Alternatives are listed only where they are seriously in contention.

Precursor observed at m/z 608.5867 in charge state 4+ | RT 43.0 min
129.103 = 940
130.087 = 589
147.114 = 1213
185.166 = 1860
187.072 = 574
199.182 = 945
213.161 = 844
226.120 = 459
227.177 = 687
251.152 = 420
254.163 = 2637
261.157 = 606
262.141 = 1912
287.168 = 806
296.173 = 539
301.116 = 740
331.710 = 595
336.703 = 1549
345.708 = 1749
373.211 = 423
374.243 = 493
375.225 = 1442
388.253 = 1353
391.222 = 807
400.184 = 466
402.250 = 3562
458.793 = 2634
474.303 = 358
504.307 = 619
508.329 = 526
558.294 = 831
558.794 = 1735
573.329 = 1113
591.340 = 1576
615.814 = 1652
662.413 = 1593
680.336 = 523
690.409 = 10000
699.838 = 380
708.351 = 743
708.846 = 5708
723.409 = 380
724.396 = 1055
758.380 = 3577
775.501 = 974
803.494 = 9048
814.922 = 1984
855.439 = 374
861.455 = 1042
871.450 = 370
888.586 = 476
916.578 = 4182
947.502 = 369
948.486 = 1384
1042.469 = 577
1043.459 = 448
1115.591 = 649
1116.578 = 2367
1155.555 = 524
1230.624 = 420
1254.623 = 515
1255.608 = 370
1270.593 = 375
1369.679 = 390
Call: RPHLSVILVGENPASHSYVLN[Deamidated]K 0.99
Formula: C109H175N31O32
Calculated monoisotopic mass: 2430.3019 Da
Mass error: +6.5 ppm
Share of listed intensity explained: 88%
Bond coverage: 17 of 21
Organism: Homo sapiens
Neutral mass: 2430.318 Da
Peak identities: 147.114 is y1, 262.141 is y2, 375.225 is y3, 724.396 is y6, 861.455 is y7, 948.486 is y8, 1116.578 is y10, 558.794 is y10++, 1230.624 is y11, 615.814 is y11++, 680.336 is y12++, 708.846 is y13++, 758.380 is y14++, 814.922 is y15++, 254.163 is b2, 391.222 is b3, 504.307 is b4, 591.340 is b5, 296.173 is b5++, 690.409 is b6, 345.708 is b6++, 803.494 is b7, 402.250 is b7++, 916.578 is b8, 458.793 is b8++, 508.329 is b9++, 129.103 is y1-H2O, 130.087 is y1-NH3, 699.838 is y13-H2O++, 373.211 is b3-H2O, 573.329 is b5-H2O, 287.168 is b5-H2O++, 336.703 is b6-H2O++, 662.413 is a6, 775.501 is a7, 888.586 is a8, 185.166 is internal VI-CO, 187.072 is internal GE, 199.182 is internal IL-CO, 213.161 is internal VI, 227.177 is internal IL, 251.152 is internal HL, 301.116 is internal GEN, 400.184 is internal VGEN

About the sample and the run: Material from Homo sapiens was analysed. Protein cleavage by trypsin. Fragmentation was done with HCD.